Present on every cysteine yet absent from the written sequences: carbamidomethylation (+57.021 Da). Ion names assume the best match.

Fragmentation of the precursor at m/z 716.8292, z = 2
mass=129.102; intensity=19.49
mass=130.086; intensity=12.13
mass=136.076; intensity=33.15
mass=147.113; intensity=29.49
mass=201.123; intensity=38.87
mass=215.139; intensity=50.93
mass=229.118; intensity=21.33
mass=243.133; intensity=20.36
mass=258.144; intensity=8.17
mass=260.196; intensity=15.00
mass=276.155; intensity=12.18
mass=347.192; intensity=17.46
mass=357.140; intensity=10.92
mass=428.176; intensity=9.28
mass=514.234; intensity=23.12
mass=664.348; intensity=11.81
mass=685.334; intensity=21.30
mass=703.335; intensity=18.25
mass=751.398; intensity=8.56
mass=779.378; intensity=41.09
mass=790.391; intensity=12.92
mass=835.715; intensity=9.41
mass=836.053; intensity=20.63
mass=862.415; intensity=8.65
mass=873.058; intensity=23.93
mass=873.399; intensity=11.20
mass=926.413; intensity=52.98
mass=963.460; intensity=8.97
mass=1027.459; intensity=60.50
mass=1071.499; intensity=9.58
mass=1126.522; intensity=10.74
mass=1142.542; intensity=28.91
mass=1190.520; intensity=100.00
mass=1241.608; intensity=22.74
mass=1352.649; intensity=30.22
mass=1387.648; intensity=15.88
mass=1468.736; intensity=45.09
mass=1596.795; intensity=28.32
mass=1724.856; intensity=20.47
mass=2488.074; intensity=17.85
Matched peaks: y(1)+ (147.113) | y(2)+ (260.196) | y(6)+ (664.348) | y(7)+ (779.378) | y(8)+ (926.413) | y(9)+ (1027.459) | y(9)++ (514.234) | y(10)+ (1190.520) | b(2)+ (243.133) | y(1)-H2O+ (129.102) | y(1)-NH3+ (130.086) | y(8)-CH4SO+ (862.415) | y(9)-CH4SO+ (963.460) | y(10)-CH4SO+ (1126.522) | a(2)+ (215.139) | internal DI-CO (201.123) | internal DI (229.118) | imm Y (136.076)
Suggested sequence: EIYTM[Oxidation]DSTTDIK (confidence 99%)
Molecular formula: C60H97N13O25S; Error: -0.1 ppm; Explained intensity: 58%; Bonds covered: 7 of 11; Protein match: Lysosome-associated membrane glycoprotein 1 (Lamp1, P11438); Residues: 129-140; Organism: Mus musculus; Neutral mass: 1431.644 Da; Order not fixed by the main ion series: E1-I2, S7-D10

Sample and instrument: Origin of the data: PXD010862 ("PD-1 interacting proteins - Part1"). The biological source of the sample is Mus musculus. Proteolytic enzyme: trypsin. Instrument: Orbitrap Fusion Lumos. The software merged each recognised isotope cluster into one peak at charge 1.